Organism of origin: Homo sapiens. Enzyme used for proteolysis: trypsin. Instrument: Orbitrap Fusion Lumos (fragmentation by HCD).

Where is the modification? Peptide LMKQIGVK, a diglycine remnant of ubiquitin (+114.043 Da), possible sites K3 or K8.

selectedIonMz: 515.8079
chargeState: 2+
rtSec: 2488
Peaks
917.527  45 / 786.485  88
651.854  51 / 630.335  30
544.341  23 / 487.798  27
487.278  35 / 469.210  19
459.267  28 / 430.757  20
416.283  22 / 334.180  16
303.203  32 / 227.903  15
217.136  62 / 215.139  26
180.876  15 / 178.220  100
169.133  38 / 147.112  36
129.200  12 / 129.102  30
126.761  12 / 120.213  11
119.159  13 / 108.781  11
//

The modification is located at K3, i.e. LMK(+114.04)QIGVK. The site that agrees with y1 at 147.112, y3 at 303.203 and b3 at 487.278 is K3 and not K8.

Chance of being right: 99%
Fragment annotation: 147.112 [y1 +K]; 303.203 [y3 +GV]; 416.283 [y4 +I]; 544.341 [y5 +Q]; 786.485 [y6 +K(+114.04)]; 917.527 [y7 +M]; 459.267 [y7²⁺]; 487.278 [b3 +LMK(+114.04)]; 129.102 [y1-H2O]; 217.136 [a2]